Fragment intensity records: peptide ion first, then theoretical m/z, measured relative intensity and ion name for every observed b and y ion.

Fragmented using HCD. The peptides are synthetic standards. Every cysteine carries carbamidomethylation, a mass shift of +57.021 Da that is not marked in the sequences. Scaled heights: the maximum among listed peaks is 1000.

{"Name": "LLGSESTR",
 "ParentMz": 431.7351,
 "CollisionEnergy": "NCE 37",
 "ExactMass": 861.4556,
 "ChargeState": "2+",
 "ms2": [[175.119, 170, "y1"], [227.175, 70, "b2"], [276.167, 20, "y2"], [363.199, 140, "y3"], [492.241, 50, "y4"], [579.273, 90, "y5"], [636.295, 1000, "y6"], [749.379, 220, "y7"]]}

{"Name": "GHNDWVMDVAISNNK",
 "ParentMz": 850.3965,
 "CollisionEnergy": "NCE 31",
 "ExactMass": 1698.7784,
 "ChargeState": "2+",
 "ms2": [[147.113, 110, "y1"], [195.088, 1000, "b2"], [261.156, 190, "y2"], [309.131, 180, "b3"], [375.199, 170, "y3"], [424.158, 350, "b4"], [462.231, 650, "y4"], [575.315, 220, "y5"], [610.237, 200, "b5"], [646.352, 310, "y6"], [709.305, 280, "b6"], [745.420, 160, "y7"], [840.346, 80, "b7"], [860.447, 170, "y8"], [955.373, 130, "b8"], [991.488, 340, "y9"], [1054.441, 90, "b9"], [1090.556, 190, "y10"], [1125.478, 150, "b10"], [1238.562, 70, "b11"], [1276.635, 100, "y11"], [1391.662, 80, "y12"], [1505.705, 130, "y13"]]}

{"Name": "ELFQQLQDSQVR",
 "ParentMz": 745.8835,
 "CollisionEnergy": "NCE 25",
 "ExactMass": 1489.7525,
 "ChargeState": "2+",
 "ms2": [[175.119, 210, "y1"], [243.134, 330, "b2"], [274.187, 140, "y2"], [390.202, 100, "b3"], [402.246, 100, "y3"], [423.227, 20, "y7^2"], [487.257, 40, "y8^2"], [489.278, 330, "y4"], [518.261, 130, "b4"], [551.286, 240, "y9^2"], [604.305, 570, "y5"], [624.820, 640, "y10^2"], [646.320, 180, "b5"], [681.362, 30, "y11^2"], [732.363, 1000, "y6"], [759.404, 150, "b6"], [845.448, 950, "y7"], [887.462, 50, "b7"], [973.506, 840, "y8"], [1002.489, 30, "b8"], [1089.521, 10, "b9"], [1101.565, 400, "y9"], [1217.580, 20, "b10"], [1248.633, 210, "y10"], [1316.648, 30, "b11"]]}

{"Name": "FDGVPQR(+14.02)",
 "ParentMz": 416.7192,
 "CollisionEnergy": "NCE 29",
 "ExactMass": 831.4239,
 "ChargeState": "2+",
 "ms2": [[189.135, 130, "y1"], [263.103, 250, "b2"], [317.193, 20, "y2"], [320.124, 380, "b3"], [414.246, 1000, "y3"], [513.314, 30, "y4"], [570.336, 530, "y5"], [685.363, 260, "y6"]]}

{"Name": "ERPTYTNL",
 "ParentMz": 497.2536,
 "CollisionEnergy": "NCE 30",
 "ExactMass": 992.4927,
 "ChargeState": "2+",
 "ms2": [[132.102, 440, "y1"], [246.145, 410, "y2"], [286.151, 390, "b2"], [324.161, 50, "b5^2"], [347.193, 80, "y3"], [374.685, 160, "b6^2"], [431.706, 40, "b7^2"], [484.251, 380, "b4"], [647.315, 1000, "b5"], [708.356, 60, "y6"], [748.362, 740, "b6"], [862.405, 810, "b7"]]}

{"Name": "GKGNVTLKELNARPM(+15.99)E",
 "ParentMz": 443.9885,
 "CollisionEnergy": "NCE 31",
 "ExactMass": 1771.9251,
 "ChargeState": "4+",
 "ms2": [[148.060, 430, "y1"], [186.124, 210, "b2"], [243.145, 40, "b3"], [279.156, 40, "b6^2"], [295.096, 90, "y2"], [310.147, 40, "y5^2"], [335.698, 20, "b7^2"], [357.188, 30, "b4"], [385.556, 30, "b11^3"], [392.149, 330, "y3"], [399.745, 40, "b8^2"], [409.235, 20, "b12^3"], [456.257, 120, "b5"], [461.269, 1000, "b13^3"], [464.267, 230, "b9^2"], [493.619, 180, "b14^3"], [542.631, 330, "b15^3"], [548.250, 120, "y4"], [552.279, 160, "y9^2"], [557.304, 570, "b6"], [577.830, 80, "b11^2"], [608.821, 130, "y10^2"], [613.349, 30, "b12^2"], [619.287, 230, "y5"], [670.388, 250, "b7"], [691.399, 20, "b13^2"], [733.330, 100, "y6"], [798.483, 30, "b8"], [846.414, 40, "y7"], [975.456, 70, "y8"]]}

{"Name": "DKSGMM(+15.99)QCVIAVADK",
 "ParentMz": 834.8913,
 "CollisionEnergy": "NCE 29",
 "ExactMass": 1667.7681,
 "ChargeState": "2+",
 "ms2": [[147.113, 280, "y1"], [244.129, 330, "b2"], [262.140, 520, "y2"], [331.161, 180, "b3"], [333.177, 1000, "y3"], [432.245, 370, "y4"], [503.282, 570, "y5"], [519.223, 60, "b5"], [527.212, 80, "b9^2"], [616.366, 180, "y6"], [619.272, 90, "b11^2"], [666.259, 60, "b6"], [713.330, 90, "y13^2"], [777.378, 300, "y14^2"], [875.466, 210, "y8"], [1003.524, 210, "y9"], [1053.416, 210, "b9"], [1150.559, 160, "y10"], [1166.500, 200, "b10"], [1237.537, 210, "b11"], [1336.606, 240, "b12"], [1338.621, 220, "y12"], [1425.653, 230, "y13"]]}

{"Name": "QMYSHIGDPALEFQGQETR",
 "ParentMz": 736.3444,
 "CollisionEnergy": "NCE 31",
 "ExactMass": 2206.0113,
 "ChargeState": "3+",
 "ms2": [[175.119, 120, "y1"], [260.106, 50, "b2"], [276.167, 210, "y2"], [359.678, 30, "y6^2"], [405.209, 90, "y3"], [433.212, 70, "y7^2"], [466.700, 50, "b8^2"], [515.227, 60, "b9^2"], [533.268, 100, "y4"], [550.745, 150, "b10^2"], [554.275, 10, "y9^2"], [590.289, 1000, "y5"], [607.287, 70, "b11^2"], [638.320, 50, "y11^2"], [647.261, 40, "b5"], [671.808, 60, "b12^2"], [718.348, 550, "y6"], [760.345, 70, "b6"], [817.366, 30, "b7"], [865.416, 780, "y7"], [932.393, 170, "b8"], [974.463, 30, "y17^2"], [994.459, 580, "y8"], [1039.984, 10, "y18^2"], [1100.483, 200, "b10"], [1107.543, 180, "y9"], [1178.580, 40, "y10"], [1213.567, 50, "b11"], [1275.633, 90, "y11"], [1342.610, 60, "b12"], [1447.681, 30, "y13"]]}

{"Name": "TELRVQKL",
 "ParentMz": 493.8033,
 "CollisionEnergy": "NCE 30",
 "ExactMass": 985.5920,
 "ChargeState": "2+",
 "ms2": [[132.102, 110, "y1"], [231.098, 720, "b2"], [260.197, 490, "y2"], [344.182, 50, "b3"], [364.208, 70, "b6^2"], [378.758, 380, "y6^2"], [428.256, 300, "b7^2"], [443.279, 110, "y7^2"], [500.283, 170, "b4"], [599.351, 190, "b5"], [643.425, 120, "y5"], [727.410, 1000, "b6"], [756.509, 540, "y6"], [855.505, 230, "b7"], [885.552, 80, "y7"]]}

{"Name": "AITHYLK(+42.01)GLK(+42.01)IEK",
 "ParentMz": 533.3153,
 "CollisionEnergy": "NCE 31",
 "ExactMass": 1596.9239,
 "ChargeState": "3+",
 "ms2": [[147.113, 170, "y1"], [185.128, 160, "b2"], [276.155, 170, "y2"], [389.239, 180, "y3"], [423.235, 90, "b4"], [450.282, 110, "y7^2"], [559.345, 350, "y4"], [586.298, 320, "b5"], [656.885, 240, "y10^2"], [672.429, 110, "y5"], [699.382, 260, "b6"], [707.409, 760, "y11^2"], [729.451, 1000, "y6"], [763.951, 140, "y12^2"], [869.488, 20, "b7"], [899.556, 330, "y7"], [926.509, 140, "b8"], [1012.640, 190, "y8"], [1039.594, 80, "b9"], [1175.703, 530, "y9"]]}

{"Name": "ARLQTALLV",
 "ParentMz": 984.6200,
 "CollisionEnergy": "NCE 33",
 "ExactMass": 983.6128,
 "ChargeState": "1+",
 "ms2": [[228.146, 505, "b2"], [231.170, 187, "y2"], [341.230, 406, "b3"], [469.288, 275, "b4"], [641.373, 264, "b6"], [754.457, 539, "b7"], [867.541, 1000, "b8"]]}